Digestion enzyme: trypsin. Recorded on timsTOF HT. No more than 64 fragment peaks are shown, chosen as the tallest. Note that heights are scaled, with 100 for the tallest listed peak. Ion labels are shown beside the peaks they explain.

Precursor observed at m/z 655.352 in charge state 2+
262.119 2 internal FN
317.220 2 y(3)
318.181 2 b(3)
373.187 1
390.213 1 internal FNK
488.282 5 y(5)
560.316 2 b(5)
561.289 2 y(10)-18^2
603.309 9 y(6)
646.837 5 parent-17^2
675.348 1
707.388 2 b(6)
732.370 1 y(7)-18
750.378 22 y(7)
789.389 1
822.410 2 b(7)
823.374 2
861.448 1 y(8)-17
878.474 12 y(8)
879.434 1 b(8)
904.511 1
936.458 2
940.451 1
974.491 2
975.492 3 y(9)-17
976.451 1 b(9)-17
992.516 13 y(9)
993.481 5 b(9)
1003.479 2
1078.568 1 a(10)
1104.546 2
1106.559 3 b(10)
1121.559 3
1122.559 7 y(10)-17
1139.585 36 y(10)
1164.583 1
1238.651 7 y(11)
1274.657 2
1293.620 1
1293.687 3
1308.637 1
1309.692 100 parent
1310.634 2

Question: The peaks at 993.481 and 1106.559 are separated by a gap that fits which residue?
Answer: gap=113.078; residue=leucine or isoleucine (L/I); residue mass=113.084

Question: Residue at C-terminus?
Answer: K, that is, lysine.

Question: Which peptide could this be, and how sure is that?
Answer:
* AVFNKFDGNLGK, 99%

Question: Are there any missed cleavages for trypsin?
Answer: The enzyme failed to cut after K5, giving a count of 1.

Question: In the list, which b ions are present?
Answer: b3, b5, b6, b7, b8, b9 and b10.